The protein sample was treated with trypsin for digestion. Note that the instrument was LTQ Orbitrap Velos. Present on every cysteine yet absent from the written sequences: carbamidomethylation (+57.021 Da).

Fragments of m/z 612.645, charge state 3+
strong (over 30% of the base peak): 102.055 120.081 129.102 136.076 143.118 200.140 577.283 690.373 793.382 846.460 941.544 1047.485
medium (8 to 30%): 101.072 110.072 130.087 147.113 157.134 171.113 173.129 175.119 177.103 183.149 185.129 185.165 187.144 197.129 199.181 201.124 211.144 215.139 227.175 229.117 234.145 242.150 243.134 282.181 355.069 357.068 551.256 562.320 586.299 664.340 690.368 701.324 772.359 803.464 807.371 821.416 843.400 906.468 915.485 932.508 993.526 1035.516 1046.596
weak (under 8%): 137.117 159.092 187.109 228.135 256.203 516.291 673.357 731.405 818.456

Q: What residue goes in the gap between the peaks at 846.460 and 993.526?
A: The peaks are 147.066 apart, matching phenylalanine (F) with residue mass 147.068.

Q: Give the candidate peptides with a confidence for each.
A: HRPADLVGFAADYFTR
P(correct): 0.99

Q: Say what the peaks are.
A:
imm. H: 110.072
imm. F: 120.081
imm. Y: 136.076
y1: 175.119
b3-18^2: 187.109
b5: 577.283
y4: 586.299
b6: 690.368
y5: 701.324
y6: 772.359
y7: 843.400
b8: 846.460
b9: 993.526
y9: 1047.485